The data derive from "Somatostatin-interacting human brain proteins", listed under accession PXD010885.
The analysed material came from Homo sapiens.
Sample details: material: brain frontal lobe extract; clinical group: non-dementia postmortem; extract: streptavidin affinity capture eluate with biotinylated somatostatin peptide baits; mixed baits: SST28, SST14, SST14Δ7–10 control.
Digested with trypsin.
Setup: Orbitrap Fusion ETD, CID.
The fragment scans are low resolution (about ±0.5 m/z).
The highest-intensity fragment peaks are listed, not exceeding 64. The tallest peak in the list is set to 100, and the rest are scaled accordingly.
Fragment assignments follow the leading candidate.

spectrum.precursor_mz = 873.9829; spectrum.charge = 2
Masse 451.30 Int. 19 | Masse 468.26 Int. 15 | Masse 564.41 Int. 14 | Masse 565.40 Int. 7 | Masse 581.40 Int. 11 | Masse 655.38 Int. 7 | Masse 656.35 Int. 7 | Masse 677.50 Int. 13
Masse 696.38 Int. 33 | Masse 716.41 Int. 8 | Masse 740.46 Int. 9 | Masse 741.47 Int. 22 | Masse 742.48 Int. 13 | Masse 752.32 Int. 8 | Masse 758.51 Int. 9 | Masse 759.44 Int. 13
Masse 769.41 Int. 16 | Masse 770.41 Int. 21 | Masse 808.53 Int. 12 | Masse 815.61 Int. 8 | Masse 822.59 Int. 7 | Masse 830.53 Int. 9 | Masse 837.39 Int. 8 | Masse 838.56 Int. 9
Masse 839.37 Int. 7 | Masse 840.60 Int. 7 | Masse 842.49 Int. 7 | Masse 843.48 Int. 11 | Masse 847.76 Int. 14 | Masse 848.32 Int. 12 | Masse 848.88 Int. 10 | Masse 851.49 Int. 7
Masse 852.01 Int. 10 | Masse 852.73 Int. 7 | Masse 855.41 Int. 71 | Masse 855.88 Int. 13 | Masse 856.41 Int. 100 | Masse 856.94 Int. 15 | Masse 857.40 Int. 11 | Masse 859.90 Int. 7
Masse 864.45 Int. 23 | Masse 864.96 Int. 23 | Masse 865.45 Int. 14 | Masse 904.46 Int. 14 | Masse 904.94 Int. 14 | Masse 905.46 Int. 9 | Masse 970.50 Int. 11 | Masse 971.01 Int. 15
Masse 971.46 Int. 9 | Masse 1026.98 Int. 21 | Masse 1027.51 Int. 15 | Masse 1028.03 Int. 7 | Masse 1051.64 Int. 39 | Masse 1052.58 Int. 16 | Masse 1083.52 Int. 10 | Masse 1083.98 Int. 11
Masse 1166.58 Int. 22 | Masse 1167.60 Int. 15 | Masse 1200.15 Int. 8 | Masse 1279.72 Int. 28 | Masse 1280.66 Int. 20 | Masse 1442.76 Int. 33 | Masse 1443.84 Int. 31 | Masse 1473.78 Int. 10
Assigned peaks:
904.46	y8
1051.64	y9 +F
1166.58	y10 +D
1279.72	y11 +L
468.26	b1 +(+304.21)-Y
581.40	b2 +L
696.38	b3 +D
843.48	b4 +F
1473.78	b10
864.96	p-H2O++
1052.58	y9 iso1
1167.60	y10 iso1
1280.66	y11 iso1
First choice: (+304.21)-YLDFSSIITEVR
Chance of being right: 90%
Formula: C73[13C]7H127N18[15N]O24; Calculated monoisotopic mass: 1745.9507 Da; Precursor error: +0.3 ppm; Bonds covered: 5 of 11; Precursor neutral mass: 1745.951 Da; Residues the ladder does not order: S5-E10, V11-R12